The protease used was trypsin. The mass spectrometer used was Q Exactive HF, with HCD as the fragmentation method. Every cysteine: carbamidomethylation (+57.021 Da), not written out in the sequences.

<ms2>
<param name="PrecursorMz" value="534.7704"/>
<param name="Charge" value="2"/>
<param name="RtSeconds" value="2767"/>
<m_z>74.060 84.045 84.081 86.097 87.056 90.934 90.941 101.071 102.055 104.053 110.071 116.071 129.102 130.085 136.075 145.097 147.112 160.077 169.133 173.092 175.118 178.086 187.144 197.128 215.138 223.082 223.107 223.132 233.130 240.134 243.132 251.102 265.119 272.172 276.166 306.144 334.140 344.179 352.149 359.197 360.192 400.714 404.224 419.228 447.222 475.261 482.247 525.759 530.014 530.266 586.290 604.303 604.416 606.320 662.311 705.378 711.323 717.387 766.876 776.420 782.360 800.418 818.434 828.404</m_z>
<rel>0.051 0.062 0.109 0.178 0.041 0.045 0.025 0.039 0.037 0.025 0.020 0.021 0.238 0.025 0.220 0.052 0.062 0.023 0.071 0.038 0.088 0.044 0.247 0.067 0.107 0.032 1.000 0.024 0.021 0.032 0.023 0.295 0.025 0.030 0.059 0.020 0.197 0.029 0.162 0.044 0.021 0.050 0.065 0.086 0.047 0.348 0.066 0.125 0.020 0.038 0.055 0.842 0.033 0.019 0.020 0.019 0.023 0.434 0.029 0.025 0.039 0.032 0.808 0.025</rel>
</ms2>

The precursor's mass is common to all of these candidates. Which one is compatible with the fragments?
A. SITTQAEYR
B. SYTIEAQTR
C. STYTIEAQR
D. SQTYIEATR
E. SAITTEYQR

The peptide is SYTIEAQTR (B). Matched b and y ions stand at 1 for A, 10 for B, 4 for C, 2 for D and 1 for E.

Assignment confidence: secure
What each peak is: imm T = 74.06, imm E-H2O = 84.05, imm L/I = 86.10, imm Q = 101.07, imm E = 102.06, imm Y = 136.08, y1+ = 175.12, TI-CO internal = 187.14, TI-H2O internal = 197.13, TI internal = 215.14, a2+ = 223.11, IE internal = 243.13, b2+ = 251.10, YT internal = 265.12, y2+ = 276.17, b3-H2O+ = 334.14, TIE internal = 344.18, b3+ = 352.15, y6++ = 359.20, y7-H2O++ = 400.71, y3+ = 404.22, b4-H2O+ = 447.22, y4+ = 475.26, y8-H2O++ = 482.25, precursor-H2O++ = 525.76, y5-H2O+ = 586.29, y5+ = 604.30, y6+ = 717.39, y7-H2O+ = 800.42, y7+ = 818.43